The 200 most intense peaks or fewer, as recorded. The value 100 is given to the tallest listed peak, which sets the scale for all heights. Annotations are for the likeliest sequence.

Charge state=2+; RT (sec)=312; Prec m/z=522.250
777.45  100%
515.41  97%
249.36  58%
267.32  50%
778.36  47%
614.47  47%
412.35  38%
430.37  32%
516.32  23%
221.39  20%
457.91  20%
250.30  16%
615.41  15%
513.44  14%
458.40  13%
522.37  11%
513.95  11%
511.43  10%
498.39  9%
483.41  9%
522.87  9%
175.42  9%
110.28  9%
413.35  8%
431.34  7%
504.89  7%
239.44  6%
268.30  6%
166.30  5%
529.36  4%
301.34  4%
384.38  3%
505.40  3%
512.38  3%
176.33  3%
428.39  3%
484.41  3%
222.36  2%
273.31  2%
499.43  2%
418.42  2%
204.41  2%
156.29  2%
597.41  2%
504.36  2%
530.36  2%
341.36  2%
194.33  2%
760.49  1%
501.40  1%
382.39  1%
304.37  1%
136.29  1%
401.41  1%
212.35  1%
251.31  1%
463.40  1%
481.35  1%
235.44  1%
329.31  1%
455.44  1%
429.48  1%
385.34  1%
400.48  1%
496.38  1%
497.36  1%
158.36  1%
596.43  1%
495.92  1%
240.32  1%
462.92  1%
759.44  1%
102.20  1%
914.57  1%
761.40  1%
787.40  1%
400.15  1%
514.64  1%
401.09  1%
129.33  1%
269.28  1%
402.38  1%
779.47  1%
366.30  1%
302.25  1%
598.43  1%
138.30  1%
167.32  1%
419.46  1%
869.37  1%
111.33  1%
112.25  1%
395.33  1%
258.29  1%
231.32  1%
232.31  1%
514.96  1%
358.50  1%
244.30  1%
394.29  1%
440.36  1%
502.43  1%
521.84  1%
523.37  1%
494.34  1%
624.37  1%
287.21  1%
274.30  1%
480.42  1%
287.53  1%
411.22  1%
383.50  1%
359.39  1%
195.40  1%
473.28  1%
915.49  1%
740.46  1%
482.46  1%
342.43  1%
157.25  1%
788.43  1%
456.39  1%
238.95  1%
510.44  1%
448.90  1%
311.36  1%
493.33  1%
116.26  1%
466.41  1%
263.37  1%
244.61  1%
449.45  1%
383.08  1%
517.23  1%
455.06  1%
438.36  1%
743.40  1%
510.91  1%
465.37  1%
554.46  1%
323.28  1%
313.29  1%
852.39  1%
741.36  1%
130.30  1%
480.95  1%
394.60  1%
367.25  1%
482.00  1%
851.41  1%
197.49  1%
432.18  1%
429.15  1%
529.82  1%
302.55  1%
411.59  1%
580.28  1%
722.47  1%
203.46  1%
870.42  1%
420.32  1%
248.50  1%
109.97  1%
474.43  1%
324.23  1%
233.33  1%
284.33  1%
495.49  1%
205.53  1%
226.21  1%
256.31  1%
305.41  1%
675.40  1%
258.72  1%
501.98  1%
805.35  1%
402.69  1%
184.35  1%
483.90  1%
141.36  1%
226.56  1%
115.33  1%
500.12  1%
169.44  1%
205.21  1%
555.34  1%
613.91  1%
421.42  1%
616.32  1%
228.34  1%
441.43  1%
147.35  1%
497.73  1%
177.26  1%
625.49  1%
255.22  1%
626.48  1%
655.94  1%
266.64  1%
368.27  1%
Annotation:
777.45,y(6)
515.41,y(4)
249.36,b(2)-H2O or y(4)-H2O++
267.32,b(2)
778.36,y(6) iso1
614.47,y(5)
412.35,b(3)-H2O
430.37,b(3)
516.32,y(4) iso1
457.91,y(7)++
615.41,y(5) iso1
513.44,precursor-H2O++
511.43,b(4)-H2O
498.39,y(4)-NH3
175.42,y(1)
110.28,imm. H
413.35,b(3)-H2O iso1
431.34,b(3) iso1
239.44,a(2)
529.36,b(4)
512.38,b(4)-H2O iso1
499.43,y(4)-NH3 iso1
418.42,y(3)
419.46,y(3) iso1
Sequences that fit:
  EHYVPNER (confidence 0.99)
Mods: none | Formula: C45H66N14O15 | Calculated mass: 1042.4832 Da | Share of listed intensity explained: 75% | Source protein: Uncharacterized protein (Nmar_1328, A9A2I5) | Protein positions: 305-312 | Measured neutral mass: 1042.485 Da

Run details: Material from Nitrosopumilus maritimus SCM1 was analysed. Digestion: trypsin. The spectra were recorded on Orbitrap Fusion. Fragment tolerance: 0.5 m/z.